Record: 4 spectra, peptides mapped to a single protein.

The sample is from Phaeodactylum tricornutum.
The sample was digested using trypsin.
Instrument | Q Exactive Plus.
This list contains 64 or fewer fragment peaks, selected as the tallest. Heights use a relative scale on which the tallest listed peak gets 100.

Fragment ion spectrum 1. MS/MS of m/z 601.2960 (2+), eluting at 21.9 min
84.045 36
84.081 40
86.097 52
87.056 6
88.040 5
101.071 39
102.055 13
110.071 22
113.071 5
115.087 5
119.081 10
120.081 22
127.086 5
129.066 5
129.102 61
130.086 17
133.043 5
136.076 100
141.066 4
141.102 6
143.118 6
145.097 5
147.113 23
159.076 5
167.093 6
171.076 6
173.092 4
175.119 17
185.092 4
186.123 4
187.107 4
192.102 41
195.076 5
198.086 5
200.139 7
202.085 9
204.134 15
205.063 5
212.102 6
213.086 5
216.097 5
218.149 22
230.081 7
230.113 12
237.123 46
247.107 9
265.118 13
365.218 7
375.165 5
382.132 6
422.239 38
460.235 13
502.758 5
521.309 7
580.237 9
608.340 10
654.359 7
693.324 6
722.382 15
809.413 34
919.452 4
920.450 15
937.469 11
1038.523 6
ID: YTQSNSVGFAK
Probability correct: 99%
Lower-ranked matches: -
Fragment assignments:
- 84.05: imm(Q-NH3)
- 84.08: imm(K-NH3)
- 87.06: imm(N)
- 101.07: imm(Q)
- 120.08: imm(F)
- 129.10: y1-H2O
- 130.09: y1-NH3
- 136.08: imm(Y)
- 147.11: y1
- 187.11: internal-SV
- 198.09: internal-QS-H2O
- 200.14: y2-H2O
- 212.10: internal-TQ-H2O
- 216.10: internal-QS
- 218.15: y2
- 230.11: internal-TQ
- 237.12: a2
- 247.11: b2-H2O
- 265.12: b2
- 365.22: y3
- 375.17: b3-H2O
- 422.24: y4
- 460.24: y9-H2O++
- 521.31: y5
- 608.34: y6
- 722.38: y7
- 809.41: y8
- 920.45: y9-NH3
- 937.47: y9
- 1038.52: y10

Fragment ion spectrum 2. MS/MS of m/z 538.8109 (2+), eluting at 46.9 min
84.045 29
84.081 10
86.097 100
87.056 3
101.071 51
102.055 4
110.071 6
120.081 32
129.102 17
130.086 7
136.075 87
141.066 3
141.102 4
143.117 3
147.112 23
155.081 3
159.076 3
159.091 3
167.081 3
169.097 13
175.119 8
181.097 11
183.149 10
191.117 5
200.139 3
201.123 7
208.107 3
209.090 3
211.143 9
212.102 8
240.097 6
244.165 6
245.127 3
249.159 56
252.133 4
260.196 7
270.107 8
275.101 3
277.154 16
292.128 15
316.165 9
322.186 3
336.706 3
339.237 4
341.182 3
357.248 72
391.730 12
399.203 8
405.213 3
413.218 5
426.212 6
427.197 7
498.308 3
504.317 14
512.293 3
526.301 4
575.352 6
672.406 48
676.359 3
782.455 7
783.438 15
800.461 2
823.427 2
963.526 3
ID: IYQPAFPLK
Probability correct: 99%
Lower-ranked matches: -
Fragment assignments:
- 84.05: imm(Q-NH3)
- 84.08: imm(K-NH3)
- 86.10: imm(L/I)
- 101.07: imm(Q)
- 120.08: imm(F)
- 129.10: y1-H2O
- 130.09: y1-NH3
- 136.08: imm(Y)
- 141.10: internal-PA-CO
- 147.11: y1
- 169.10: internal-PA
- 183.15: internal-PL-CO
- 211.14: internal-PL
- 245.13: internal-FP
- 249.16: a2
- 260.20: y2
- 277.15: b2
- 292.13: internal-YQ
- 316.17: internal-PAF
- 336.71: y6++
- 339.24: y3-H2O
- 357.25: y3
- 405.21: b3
- 413.22: internal-PAFP
- 504.32: y4
- 526.30: internal-PAFPL
- 575.35: y5
- 672.41: y6
- 783.44: y7-NH3
- 800.46: y7
- 963.53: y8

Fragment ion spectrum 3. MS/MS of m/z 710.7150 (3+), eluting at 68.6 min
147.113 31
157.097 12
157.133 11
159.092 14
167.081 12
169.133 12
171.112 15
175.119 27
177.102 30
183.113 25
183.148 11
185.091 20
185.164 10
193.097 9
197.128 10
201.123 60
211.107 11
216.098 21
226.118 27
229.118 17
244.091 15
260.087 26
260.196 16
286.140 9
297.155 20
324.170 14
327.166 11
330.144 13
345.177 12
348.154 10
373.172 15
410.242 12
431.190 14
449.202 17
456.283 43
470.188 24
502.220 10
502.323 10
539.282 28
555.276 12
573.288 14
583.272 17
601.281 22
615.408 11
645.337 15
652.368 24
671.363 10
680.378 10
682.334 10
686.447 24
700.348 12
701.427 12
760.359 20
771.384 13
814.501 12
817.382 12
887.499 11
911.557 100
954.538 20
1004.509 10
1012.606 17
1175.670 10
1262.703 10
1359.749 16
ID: EVSDGIVAPSYTPQALEILK
Probability correct: 99%
Lower-ranked matches: -
Fragment assignments:
- 147.11: y1
- 157.10: internal-PS-CO
- 167.08: internal-PS-H2O
- 171.11: internal-GI
- 185.09: internal-PS
- 201.12: a2
- 211.11: b2-H2O
- 226.12: internal-PQ
- 229.12: b2
- 260.09: internal-SDG
- 260.20: y2
- 286.14: internal-DGI
- 297.16: internal-PQA
- 327.17: internal-TPQ
- 330.14: internal-PSY-H2O
- 348.15: internal-PSY
- 373.17: internal-SDGI
- 410.24: internal-PQAL
- 449.20: internal-PSYT
- 456.28: y8++
- 470.19: b5-H2O
- 502.32: y4
- 539.28: internal-PQALE
- 573.29: a6
- 583.27: b6-H2O
- 601.28: b6
- 615.41: y5
- 652.37: internal-PQALEI
- 671.36: y12-H2O++
- 680.38: y12++
- 682.33: b7-H2O
- 686.45: y6
- 700.35: b7
- 771.38: b8
- 814.50: y7
- 911.56: y8
- 1012.61: y9
- 1175.67: y10
- 1262.70: y11
- 1359.75: y12

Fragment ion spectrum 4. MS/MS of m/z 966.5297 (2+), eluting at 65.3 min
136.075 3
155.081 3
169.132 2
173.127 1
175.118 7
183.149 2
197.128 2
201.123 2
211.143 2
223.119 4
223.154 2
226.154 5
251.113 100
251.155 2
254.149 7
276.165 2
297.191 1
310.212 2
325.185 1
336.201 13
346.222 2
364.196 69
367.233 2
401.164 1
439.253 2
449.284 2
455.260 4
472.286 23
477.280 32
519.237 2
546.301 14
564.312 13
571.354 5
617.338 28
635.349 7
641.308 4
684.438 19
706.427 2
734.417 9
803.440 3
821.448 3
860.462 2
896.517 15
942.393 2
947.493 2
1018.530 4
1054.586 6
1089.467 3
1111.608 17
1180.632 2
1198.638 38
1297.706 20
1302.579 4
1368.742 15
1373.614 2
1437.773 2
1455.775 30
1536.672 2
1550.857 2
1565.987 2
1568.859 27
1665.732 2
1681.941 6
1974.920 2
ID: [Acetyl]-AHILSAVSGSAPDIVPVTR
Probability correct: 99%
Lower-ranked matches: -
Fragment assignments:
- 169.13: internal-VP-CO
- 173.13: internal-LS-CO
- 175.12: y1
- 197.13: internal-VP
- 201.12: internal-LS
- 223.12: a2
- 251.11: b2
- 276.17: y2
- 310.21: internal-IVP
- 336.20: a3
- 364.20: b3
- 449.28: a4
- 455.26: y4-NH3
- 472.29: y4
- 477.28: b4
- 546.30: b5-H2O
- 564.31: b5
- 571.35: y5
- 617.34: b6-H2O
- 635.35: b6
- 684.44: y6
- 706.43: a7
- 734.42: b7
- 803.44: b8-H2O
- 821.45: b8
- 860.46: b9-H2O
- 896.52: y8
- 947.49: b10-H2O
- 1018.53: b11-H2O
- 1054.59: y10
- 1111.61: y11
- 1180.63: y12-H2O
- 1198.64: y12
- 1297.71: y13
- 1368.74: y14
- 1437.77: y15-H2O
- 1455.78: y15
- 1550.86: y16-H2O
- 1568.86: y16
- 1681.94: y17

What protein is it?
MGS-like domain-containing protein (PHATRDRAFT_23429, B7GBN9).

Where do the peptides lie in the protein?
AHILSAVSGSAPDIVPVTR (2-20), IYQPAFPLK (224-232), EVSDGIVAPSYTPQALEILK (363-382), YTQSNSVGFAK (451-461).

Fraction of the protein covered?
Sequence coverage: 59/615 residues, 10%.